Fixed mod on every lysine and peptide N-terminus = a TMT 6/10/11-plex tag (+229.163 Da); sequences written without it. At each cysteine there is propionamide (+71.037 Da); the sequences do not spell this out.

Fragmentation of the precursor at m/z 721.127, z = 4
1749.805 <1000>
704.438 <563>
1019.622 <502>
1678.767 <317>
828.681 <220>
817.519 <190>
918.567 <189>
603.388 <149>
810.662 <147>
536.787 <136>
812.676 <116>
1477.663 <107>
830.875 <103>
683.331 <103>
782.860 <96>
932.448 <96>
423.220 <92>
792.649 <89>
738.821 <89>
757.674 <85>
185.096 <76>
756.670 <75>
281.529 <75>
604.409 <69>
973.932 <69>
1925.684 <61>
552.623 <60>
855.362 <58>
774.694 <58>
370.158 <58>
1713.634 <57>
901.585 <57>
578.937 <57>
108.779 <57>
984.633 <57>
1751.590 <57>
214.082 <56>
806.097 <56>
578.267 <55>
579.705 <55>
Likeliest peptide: TFHETLNCCGSNALTTLTTTILR
Assignment confidence: confident, 99%
Mods: only the fixed ones
Theoretical neutral mass: 2880.4677 Da
Bond coverage: 11 of 22
Organism: Mus musculus
Order not shown by the fragments: T1-T5, L6-N7, C8-G10, T19-R23
Fragment assignments: b5 2+ (423.220), b7 2+ (536.787), y5 (603.388), y6 (704.438), b11 2+ (782.860), y7 (817.519), b12-H2O 2+ (830.875), y8 (918.567), y9 (1019.622), b10 (1477.663), b12 (1678.767), b13 (1749.805)

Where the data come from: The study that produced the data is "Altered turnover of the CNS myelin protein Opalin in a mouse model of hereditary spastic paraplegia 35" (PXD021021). The sample was obtained from Mus musculus. Recorded for this sample: material: brain myelin; mixed conditions: wild type and FA2H knockout at 6, 13 and 17 months. The peptides result from digestion with trypsin. Which instrument? LTQ Orbitrap Velos. Where isotope peaks gave a fragment's charge, it was converted to its singly charged m/z.